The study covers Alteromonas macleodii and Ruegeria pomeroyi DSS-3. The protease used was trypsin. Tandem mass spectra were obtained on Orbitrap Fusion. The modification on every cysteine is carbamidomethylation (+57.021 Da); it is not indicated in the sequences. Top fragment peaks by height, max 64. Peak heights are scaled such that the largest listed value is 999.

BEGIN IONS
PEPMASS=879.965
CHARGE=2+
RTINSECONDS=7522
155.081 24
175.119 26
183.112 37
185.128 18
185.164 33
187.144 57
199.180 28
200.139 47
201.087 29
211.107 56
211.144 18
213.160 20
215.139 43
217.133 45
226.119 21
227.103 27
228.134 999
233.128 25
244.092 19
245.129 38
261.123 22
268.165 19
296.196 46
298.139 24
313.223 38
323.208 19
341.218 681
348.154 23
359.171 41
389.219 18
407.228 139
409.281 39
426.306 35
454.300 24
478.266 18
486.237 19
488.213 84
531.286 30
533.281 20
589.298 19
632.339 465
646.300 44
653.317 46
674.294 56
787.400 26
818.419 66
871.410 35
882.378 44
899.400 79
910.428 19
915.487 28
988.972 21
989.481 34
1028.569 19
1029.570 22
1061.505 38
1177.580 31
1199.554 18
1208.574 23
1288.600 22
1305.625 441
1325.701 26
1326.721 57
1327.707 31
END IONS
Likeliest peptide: INLIPFNEWPGAPYK (confidence 99%)
Modifications: none
Monoisotopic mass: 1757.9141 Da
Share of listed intensity explained: 77%
Annotated peaks: 407.228 y(3), 478.266 y(4), 632.339 y(6), 818.419 y(7), 1061.505 y(9), 1208.574 y(10), 1305.625 y(11), 653.317 y(11)^2, 228.134 b(2), 341.218 b(3), 454.300 b(4), 389.219 y(3)-H2O, 1288.600 y(11)-NH3, 211.107 b(2)-NH3, 323.208 b(3)-H2O, 200.139 a(2), 313.223 a(3), 426.306 a(4), 155.081 int(PG), 211.144 int(IP), 217.133 int(PF-CO), 226.119 int(PGA), 233.128 int(PY-CO), 244.092 int(NE), 245.129 int(PF), 261.123 int(PY), 359.171 int(PFN), 486.237 int(PGAPY), 488.213 int(PFNE), 674.294 int(PFNEW)